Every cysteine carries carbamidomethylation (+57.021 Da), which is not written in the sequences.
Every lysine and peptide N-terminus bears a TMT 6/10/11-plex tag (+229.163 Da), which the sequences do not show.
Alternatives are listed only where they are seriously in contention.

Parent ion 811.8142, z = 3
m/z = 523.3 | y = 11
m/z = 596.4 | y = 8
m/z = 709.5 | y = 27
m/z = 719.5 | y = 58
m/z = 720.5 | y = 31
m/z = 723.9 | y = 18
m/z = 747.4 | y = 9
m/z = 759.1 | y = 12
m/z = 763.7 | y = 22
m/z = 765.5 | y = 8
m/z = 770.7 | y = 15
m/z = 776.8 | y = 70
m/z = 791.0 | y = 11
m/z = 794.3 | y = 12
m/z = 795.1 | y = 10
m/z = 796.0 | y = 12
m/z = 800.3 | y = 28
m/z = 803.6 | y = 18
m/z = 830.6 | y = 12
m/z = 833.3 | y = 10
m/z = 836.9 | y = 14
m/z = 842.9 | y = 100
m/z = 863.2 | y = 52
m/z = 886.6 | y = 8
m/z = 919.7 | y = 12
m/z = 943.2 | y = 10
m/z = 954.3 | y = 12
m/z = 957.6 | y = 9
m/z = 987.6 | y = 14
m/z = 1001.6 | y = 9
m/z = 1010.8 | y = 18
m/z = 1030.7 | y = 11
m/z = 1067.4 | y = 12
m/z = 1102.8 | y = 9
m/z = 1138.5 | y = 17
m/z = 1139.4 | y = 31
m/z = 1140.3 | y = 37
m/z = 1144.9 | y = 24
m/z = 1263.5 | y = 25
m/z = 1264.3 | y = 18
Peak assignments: 863.2 is b(11)(2+), 709.5 is y(4), 723.9 is b(9)(2+) or y(8)(2+), 1010.8 is y(13)(2+), 987.6 is y(6), 1067.4 is y(14)(2+), 919.7 is b(12)(2+), 954.3 is y(12)(2+), 759.1 is y(9)(2+), 596.4 is y(3)
Interpretation: AILNYIATKYDLYGK
How sure: very high, 99%
Modified residues: only the fixed ones; Formula: C107[13C]12H188N21[15N]3O29; Calculated mass: 2432.4288 Da; Error: -3.3 ppm; Share of listed intensity explained: 22%; Bonds covered: 7 of 14; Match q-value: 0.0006; Precursor neutral mass: 2432.421 Da

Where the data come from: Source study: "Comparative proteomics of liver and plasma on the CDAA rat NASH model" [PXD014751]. The origin of the sample is Rattus norvegicus. Sample details: strain: Han Wistar (RjHan:WI); time: 12 weeks on diet; diet: CDAA and CSAA animals mixed in one TMT plex. Protease used: trypsin. Mass spectrometer Orbitrap Fusion Lumos, fragmentation CID. Fragments were measured at unit resolution, so match them within 0.5 m/z.